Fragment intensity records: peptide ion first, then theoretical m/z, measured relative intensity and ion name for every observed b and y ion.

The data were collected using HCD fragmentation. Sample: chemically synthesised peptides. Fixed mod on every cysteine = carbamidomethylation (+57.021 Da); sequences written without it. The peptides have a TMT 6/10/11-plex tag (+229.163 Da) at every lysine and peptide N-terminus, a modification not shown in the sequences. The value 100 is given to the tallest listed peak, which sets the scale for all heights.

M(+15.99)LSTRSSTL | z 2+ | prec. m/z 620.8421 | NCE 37
132.102=31 "y1";
233.150=100 "y2";
320.182=7 "y3";
377.206=54 "b1";
417.739=42 "b5²⁺";
461.255=8 "b6²⁺";
490.290=28 "b2";
504.771=12 "b7²⁺";
555.295=26 "b8²⁺";
563.315=53 "y5";
577.322=37 "b3";
664.362=68 "y6";
678.369=16 "b4";
751.394=73 "y7";
864.479=93 "y8"

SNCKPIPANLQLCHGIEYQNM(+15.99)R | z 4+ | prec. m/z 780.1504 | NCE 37
175.119=10 "y1";
317.202=3 "b1";
431.245=2 "b2";
436.197=1 "y3";
474.770=33 "b4²⁺";
523.297=6 "b5²⁺";
564.256=2 "y4";
579.839=100 "b6²⁺";
582.267=6 "y9²⁺";
591.276=3 "b3";
628.365=2 "b7²⁺";
663.884=27 "b8²⁺";
698.045=4 "b14³⁺";
717.052=18 "b15³⁺";
720.905=97 "b9²⁺";
727.319=5 "y5";
754.747=4 "b16³⁺";
777.447=44 "b10²⁺";
797.761=8 "b17³⁺";
841.477=52 "b11²⁺";
843.109=1 "y19³⁺";
852.115=2 "b18³⁺";
856.362=8 "y6";
894.801=2 "b19³⁺";
898.019=16 "b12²⁺";
934.466=1 "y21³⁺";
969.446=5 "y7";
978.034=7 "b13²⁺";
980.462=2 "y16²⁺";
1026.467=13 "y8";
1046.563=1 "b14²⁺";
1075.074=2 "b15²⁺";
1158.671=10 "b6";
1163.526=4 "y9";
1323.557=3 "y10"

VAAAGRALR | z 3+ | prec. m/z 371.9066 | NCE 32
175.119=100 "y1";
258.174=4 "y4²⁺";
288.203=22 "y2";
329.239=24 "b1";
357.722=8 "y7²⁺";
359.240=33 "y3";
378.240=18 "b6²⁺";
393.241=42 "y8²⁺";
400.276=80 "b2";
413.758=14 "b7²⁺";
470.301=21 "b8²⁺";
471.313=94 "b3";
542.350=19 "b4";
599.371=10 "b5";
643.400=6 "y6";
785.474=16 "y8"